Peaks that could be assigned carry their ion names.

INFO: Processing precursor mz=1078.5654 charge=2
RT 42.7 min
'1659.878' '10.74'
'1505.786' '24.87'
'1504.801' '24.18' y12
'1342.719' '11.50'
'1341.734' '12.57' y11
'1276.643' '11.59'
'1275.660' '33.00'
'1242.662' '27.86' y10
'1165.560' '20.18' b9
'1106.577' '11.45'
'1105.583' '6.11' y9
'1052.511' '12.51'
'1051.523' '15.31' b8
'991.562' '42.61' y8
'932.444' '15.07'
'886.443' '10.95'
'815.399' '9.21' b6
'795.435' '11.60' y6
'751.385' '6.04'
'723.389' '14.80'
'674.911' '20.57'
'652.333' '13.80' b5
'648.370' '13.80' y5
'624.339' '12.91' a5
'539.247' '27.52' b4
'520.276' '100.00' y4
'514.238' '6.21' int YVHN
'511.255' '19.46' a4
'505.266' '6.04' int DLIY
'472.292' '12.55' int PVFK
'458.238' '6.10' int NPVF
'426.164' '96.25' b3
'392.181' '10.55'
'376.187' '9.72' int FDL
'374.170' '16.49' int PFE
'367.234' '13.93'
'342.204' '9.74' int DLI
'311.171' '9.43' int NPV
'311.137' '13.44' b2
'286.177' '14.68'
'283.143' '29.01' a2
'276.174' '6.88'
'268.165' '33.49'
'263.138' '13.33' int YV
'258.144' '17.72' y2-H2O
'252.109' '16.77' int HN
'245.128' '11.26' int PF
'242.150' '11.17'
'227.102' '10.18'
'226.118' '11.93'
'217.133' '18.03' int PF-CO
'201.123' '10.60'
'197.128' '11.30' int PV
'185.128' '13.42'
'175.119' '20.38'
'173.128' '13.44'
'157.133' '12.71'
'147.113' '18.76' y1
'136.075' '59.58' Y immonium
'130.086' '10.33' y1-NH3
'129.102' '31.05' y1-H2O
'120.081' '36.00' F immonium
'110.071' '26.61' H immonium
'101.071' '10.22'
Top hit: YFDLIYVHNPVFKPFEK [0.99]
Modified residues: none | Calculated mass: 2155.1142 Da | Precursor error: +0.9 ppm | Protein: Hepatocyte growth factor receptor (MET, P08581) | Organism: Homo sapiens | Observed mass: 2155.116 Da | Stretches of unproven order: Y1-F2, P10-V11, P14-E16

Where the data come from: Taxonomy: Homo sapiens. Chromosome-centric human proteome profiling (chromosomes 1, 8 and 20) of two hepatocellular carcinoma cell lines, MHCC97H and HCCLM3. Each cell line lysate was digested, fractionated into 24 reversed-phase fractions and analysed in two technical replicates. The sample: run type: fraction series; strain: MHCC97H; material: cells; health: hepatocellular carcinoma; method: Q Exactive, data-dependent LC-MS/MS. Fragmentation was done with HCD.